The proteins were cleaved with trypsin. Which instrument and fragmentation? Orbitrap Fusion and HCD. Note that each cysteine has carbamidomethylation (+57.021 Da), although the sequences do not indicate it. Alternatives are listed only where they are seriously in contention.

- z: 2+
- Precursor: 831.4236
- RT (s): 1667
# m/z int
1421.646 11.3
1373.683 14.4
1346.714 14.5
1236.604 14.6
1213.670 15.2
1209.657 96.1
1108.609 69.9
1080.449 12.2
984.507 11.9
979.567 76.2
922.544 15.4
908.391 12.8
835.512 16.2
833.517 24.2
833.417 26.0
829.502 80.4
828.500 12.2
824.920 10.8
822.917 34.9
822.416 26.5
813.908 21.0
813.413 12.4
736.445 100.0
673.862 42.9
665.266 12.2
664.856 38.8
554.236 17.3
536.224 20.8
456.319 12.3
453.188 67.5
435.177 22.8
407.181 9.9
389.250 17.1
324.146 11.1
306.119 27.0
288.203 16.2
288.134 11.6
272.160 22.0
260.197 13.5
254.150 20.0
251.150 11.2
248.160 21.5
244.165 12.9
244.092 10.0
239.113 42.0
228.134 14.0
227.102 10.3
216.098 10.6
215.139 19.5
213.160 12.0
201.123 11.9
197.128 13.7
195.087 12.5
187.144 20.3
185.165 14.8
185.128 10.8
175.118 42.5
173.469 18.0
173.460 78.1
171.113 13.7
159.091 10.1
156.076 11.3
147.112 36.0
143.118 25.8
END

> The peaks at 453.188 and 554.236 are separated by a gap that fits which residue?
It works out to 101.048, which fits threonine (T) (residue mass 101.048).

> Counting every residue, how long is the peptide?
The peptide is 14 residues long.

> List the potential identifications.
EWHTEGSVPLHTLR, probability 0.99

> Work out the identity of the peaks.
159.091 W immonium, 175.118 y1, 187.144 internal-TL-CO, 197.128 internal-VP, 215.139 internal-TL, 239.113 internal-HT, 251.150 internal-LH, 288.134 a2, 288.203 y2, 324.146 internal-WH, 389.250 y3, 435.177 b3-H2O, 453.188 b3, 536.224 b4-H2O, 554.236 b4, 664.856 y12-H2O 2+, 665.266 b5-H2O, 673.862 y12 2+, 736.445 y6, 822.416 precursor-H2O 2+, 822.917 precursor-H2O 2+ isotope, 835.512 y7, 908.391 b8-H2O, 922.544 y8, 979.567 y9, 1108.609 y10, 1209.657 y11, 1346.714 y12

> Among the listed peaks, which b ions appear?
b3 and b4.

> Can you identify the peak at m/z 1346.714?
The signal at m/z 1346.714 is annotated y12: the last 12 residues (HTEGSVPLHTLR), charge 1+.

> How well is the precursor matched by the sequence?
The calculated m/z equals 831.4234; accordingly, the error equals +0.3 ppm.